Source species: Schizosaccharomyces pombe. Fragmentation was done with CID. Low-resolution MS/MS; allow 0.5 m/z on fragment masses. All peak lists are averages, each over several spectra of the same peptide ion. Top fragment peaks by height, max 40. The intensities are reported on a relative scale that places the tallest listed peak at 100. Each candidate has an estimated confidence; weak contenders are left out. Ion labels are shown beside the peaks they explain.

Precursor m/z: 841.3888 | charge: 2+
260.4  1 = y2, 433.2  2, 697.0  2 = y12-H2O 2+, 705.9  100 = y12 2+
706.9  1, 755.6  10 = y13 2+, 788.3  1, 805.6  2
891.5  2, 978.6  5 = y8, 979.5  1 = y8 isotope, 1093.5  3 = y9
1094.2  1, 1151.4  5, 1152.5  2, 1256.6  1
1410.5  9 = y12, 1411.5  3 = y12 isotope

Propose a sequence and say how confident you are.
ATVPGYDSWSNEDLK
Conf.: very high, 99%

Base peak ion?
The peak at m/z 705.9 comes from y12 2+, that is, the last 12 residues (PGYDSWSNEDLK), charge 2+.

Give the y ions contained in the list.
y2, y8, y9, y12 and y13.

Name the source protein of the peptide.
Stress response protein ish1 (ish1, Q9Y7X6), residues 568 to 582.

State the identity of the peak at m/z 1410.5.
You are looking at y12 at m/z 1410.5, which corresponds to the last 12 residues (PGYDSWSNEDLK), charge 1+.